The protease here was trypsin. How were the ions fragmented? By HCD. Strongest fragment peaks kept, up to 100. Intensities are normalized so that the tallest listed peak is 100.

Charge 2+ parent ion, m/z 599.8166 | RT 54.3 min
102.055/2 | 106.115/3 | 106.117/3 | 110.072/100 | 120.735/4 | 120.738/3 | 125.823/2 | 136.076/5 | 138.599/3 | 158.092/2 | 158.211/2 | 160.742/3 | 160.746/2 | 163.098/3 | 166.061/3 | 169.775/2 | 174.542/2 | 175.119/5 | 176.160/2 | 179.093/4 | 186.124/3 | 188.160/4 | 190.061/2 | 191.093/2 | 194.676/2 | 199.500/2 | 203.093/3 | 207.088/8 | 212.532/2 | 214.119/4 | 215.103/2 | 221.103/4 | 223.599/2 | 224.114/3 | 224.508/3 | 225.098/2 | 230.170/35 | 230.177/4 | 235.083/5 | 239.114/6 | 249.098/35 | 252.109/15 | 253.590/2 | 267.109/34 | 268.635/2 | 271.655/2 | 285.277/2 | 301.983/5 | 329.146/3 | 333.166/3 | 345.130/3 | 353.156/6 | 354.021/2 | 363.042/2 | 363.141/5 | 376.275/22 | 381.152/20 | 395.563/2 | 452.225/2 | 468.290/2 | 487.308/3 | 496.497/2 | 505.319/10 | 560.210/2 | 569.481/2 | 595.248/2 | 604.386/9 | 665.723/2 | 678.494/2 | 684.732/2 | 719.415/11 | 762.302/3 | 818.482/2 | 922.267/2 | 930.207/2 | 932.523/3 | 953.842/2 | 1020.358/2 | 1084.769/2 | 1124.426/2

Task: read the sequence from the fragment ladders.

The precursor has m/z 599.8166 and charge 2+, which gives a neutral mass of 1197.619 Da.

y series, reading in from the C-terminus, initial value water plus a proton (19.018):
y1 376.275: +357.257 = K(+229.16)
y2 505.319: +129.044 = E
y3 604.386: +99.067 = V
y4 719.415: +115.029 = D
y5 818.482: +99.067 = V
y6 932.523: +114.041 = N
Delta mass, final y ion to intact peptide (MH+): 266.10 = possibly E + H

Reading from the N-terminal end, the b series starts at a proton (1.007):
b2 267.109: +266.102 = possibly E + H
b3 381.152: +114.043 = N
b5 595.248: +214.096 = possibly D + V
Taking water and the last b ion from MH+ leaves 585.37 = a gap, left open

Putting the steps together: <266.102>NVDVEK(tmt). This is not a full sequence.

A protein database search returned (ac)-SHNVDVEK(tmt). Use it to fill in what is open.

266.102: (ac)-SH, 266.102 by calculation
The peptide's calculated mass is 1197.619 Da.

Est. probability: 0.99
Peak annotations: Imm-H 110.072, cleaved tag 230.170, b2-H2O 249.098, b2 267.109, y1 376.275, b3 381.152, internal-HN 252.109, y4 719.415, y2 505.319, y3 604.386, a3 353.156, a2 239.114, b3-H2O 363.141, internal-NV 214.119, internal-NVD 329.146, y6 932.523, y2-H2O 487.308, internal-NV-CO 186.124, internal-HN-CO 224.114, y5 818.482, b5 595.248, internal-VD 215.103, a1 102.055